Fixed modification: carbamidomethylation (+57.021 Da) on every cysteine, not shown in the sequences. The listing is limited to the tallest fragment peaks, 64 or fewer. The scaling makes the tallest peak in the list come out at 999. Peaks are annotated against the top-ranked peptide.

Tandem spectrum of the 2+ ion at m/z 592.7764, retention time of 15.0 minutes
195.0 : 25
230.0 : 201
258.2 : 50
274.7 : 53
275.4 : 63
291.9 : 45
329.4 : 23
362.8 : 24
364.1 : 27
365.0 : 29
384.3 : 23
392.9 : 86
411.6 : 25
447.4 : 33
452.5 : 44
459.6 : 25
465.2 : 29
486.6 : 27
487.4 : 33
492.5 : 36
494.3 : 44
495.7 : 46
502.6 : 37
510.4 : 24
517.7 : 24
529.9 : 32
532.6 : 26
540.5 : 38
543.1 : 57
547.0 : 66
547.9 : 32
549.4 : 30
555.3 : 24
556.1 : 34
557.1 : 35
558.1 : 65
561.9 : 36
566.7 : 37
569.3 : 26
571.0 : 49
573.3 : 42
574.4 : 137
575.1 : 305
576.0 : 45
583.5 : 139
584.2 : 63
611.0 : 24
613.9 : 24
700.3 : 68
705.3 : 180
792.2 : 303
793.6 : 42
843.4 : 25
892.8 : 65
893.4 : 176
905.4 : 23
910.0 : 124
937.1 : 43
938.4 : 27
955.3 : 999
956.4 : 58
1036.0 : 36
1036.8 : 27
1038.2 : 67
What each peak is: 230.0: b2; 365.0: a3; 392.9: b3; 575.1: b5-H2O or y5-NH3; 583.5: precursor-H2O(2+); 705.3: y6; 792.2: y7; 893.4: b8-NH3; 910.0: b8; 955.3: y8; 956.4: y8+i; 1038.2: b9
Candidate: TQYSLSDDQK, good
Modified residues: none
Formula: C49H77N13O21
Precursor mass error: +2.2 ppm
Intensity explained: 57%
Bond coverage: 5 of 9
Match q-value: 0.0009
Source protein: Formate--tetrahydrofolate ligase (fhs, A0A2T5IKT3)
Residues whose order the peaks leave open: T1-Q2, L5-D8

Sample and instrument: Sample source (organism): Trichococcus patagoniensis. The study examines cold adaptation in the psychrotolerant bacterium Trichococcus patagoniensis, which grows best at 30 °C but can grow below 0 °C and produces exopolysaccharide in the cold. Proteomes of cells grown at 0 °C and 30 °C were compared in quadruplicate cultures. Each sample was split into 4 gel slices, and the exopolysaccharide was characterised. Cleaved with trypsin. Instrument used: LTQ Orbitrap. Fragmentation used: CID. Fragments were measured at unit resolution, so match them within 0.5 m/z.